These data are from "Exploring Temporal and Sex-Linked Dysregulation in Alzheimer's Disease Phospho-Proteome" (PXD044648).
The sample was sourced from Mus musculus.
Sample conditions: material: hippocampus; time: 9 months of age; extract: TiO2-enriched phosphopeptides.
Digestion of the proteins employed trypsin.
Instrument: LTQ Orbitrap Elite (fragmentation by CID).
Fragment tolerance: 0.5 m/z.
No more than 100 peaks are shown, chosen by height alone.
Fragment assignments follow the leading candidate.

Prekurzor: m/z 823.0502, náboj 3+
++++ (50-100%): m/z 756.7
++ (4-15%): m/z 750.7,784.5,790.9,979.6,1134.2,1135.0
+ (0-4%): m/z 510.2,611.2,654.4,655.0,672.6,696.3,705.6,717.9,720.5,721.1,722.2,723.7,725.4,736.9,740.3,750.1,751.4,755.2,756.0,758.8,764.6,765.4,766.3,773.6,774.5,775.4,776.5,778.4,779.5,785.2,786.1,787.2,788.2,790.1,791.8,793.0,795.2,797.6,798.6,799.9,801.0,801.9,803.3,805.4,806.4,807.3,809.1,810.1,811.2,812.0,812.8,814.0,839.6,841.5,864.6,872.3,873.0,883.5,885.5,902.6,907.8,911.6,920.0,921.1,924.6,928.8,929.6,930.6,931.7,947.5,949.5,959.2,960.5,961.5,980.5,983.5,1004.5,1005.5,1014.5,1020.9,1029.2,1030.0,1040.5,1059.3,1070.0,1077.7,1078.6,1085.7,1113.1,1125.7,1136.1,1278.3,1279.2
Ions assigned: y(16)²⁺ (979.6) | y(17)²⁺ +V (1029.2) | y(19)²⁺ +PL (1134.2) | b(14)²⁺ (774.5) | y(12)²⁺ or y(19)³⁺ (756.7)
Best hit: AEPLVTETDS(ph)PVEVFRDEPEK
Certainty: 80%
Other possibilities: -